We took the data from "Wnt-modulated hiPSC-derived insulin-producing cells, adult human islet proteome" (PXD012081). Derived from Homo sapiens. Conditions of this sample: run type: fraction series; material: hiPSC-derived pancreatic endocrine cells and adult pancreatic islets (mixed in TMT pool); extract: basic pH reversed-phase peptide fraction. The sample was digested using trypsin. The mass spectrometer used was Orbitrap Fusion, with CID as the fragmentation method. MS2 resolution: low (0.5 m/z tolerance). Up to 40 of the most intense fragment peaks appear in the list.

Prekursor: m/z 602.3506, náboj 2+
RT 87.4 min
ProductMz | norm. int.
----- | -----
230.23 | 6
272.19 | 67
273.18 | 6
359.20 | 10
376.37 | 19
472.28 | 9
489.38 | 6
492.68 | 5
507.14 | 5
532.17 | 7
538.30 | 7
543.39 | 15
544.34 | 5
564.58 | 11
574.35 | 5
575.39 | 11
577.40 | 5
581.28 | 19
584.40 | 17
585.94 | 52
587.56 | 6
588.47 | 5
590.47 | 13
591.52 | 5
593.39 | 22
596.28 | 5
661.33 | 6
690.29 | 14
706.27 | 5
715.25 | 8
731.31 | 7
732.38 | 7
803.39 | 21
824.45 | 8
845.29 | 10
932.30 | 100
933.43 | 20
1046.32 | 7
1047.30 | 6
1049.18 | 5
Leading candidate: (+229.16)-EIAFLEPR (confidence 0.99)
Modifications: a TMT 6/10/11-plex tag on the N-terminus; Formula: C53[13C]4H91N12[15N]O15; Precursor mass error: +0.4 ppm; Matched intensity: 55%; Bonds covered: 6 of 7; From protein: Poly(A) RNA polymerase GLD2 (TENT2, Q6PIY7); Precursor neutral mass: 1202.687 Da
Assigned peaks:
272.19: y2
359.20: b1
472.28: b2
543.39: b3
544.34: b3 iso1
593.39: p-H2O(2+)
661.33: y5
690.29: b4
715.25: y6-NH3
732.38: y6
803.39: b5
845.29: y7
932.30: b6
933.43: b6 iso1